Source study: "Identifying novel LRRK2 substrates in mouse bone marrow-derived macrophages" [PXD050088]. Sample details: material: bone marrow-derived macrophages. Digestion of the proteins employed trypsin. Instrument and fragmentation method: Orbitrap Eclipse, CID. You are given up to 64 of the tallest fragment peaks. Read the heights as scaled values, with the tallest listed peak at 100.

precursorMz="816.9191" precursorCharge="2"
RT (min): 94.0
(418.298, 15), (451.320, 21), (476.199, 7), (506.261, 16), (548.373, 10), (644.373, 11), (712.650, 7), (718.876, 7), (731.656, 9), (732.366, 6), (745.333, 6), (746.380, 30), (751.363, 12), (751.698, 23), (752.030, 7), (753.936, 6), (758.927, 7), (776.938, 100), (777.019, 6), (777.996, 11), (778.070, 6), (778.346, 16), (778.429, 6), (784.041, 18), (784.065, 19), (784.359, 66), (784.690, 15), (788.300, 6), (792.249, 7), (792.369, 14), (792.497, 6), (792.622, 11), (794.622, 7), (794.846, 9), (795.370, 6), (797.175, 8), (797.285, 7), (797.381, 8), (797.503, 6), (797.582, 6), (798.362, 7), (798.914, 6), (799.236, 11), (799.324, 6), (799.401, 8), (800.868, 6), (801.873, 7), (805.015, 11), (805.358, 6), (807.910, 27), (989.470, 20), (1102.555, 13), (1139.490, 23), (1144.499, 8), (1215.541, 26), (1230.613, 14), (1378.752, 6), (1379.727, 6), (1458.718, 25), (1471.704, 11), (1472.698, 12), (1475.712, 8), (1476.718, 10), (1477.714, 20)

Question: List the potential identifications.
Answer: [TMTpro]-LAY[Phospho]QELQIDR 99%

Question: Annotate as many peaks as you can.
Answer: 644.37 = y5; 1144.50 = y8; 1215.54 = y9; 418.30 = b1; 732.37 = b3; 989.47 = b5; 1102.56 = b6; 1230.61 = b7; 1458.72 = b9; 807.91 = p-H2O^2

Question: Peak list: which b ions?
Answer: b1, b3, b5, b6, b7 and b9.

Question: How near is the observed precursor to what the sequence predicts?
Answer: Since the calculated m/z is 816.9195, the error works out to -0.5 ppm.

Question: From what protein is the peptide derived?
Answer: ADP-ribosylation factor GTPase-activating protein 2 (Arfgap2, Q99K28), residues 275 to 284.

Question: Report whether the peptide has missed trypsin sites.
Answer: Missed sites: 0.